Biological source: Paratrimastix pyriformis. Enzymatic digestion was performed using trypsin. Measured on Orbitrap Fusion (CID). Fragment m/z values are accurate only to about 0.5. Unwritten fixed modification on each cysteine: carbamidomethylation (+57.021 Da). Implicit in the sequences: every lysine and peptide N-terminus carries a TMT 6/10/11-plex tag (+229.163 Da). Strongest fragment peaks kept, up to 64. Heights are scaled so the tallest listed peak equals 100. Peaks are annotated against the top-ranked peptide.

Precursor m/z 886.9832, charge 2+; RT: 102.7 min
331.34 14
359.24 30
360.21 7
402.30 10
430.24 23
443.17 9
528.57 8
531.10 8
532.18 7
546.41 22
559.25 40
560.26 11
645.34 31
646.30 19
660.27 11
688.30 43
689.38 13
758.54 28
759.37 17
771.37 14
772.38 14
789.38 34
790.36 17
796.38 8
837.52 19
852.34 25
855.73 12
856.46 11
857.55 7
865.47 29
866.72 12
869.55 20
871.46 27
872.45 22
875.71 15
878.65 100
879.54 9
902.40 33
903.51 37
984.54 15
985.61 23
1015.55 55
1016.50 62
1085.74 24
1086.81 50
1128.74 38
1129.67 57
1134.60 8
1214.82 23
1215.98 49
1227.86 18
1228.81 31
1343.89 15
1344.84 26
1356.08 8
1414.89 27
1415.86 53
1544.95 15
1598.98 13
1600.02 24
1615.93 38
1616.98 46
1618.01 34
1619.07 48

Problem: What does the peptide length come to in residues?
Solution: 13 residues.

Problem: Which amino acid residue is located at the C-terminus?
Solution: R, that is, arginine.

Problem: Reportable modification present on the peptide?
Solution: Nope.

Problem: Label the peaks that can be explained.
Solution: a1 (331.34) | b1 (359.24) | b1 iso1 (360.21) | a2 (402.30) | b2 (430.24) | y4 (546.41) | b3 (559.25) | b3 iso1 (560.26) | y5 (645.34) | a4 (660.27) | b4 (688.30) | b4 iso1 (689.38) | y6 (758.54) | y6 iso1 (759.37) | b5-H2O (771.37) | b5-NH3 (772.38) | b5 (789.38) | b5 iso1 (790.36) | y7 (871.46) | b6 (902.40) | y8 (984.54) | b7 (1015.55) | y9 (1085.74) | b8 (1128.74) | y10 (1214.82) | y12 (1414.89) | b12 (1598.98)

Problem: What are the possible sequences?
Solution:
#1 EAEETLLLVQNER | 0.99

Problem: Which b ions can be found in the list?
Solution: b1, b2, b3, b4, b5, b6, b7, b8 and b12.

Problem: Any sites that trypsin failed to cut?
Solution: Missed sites: 0.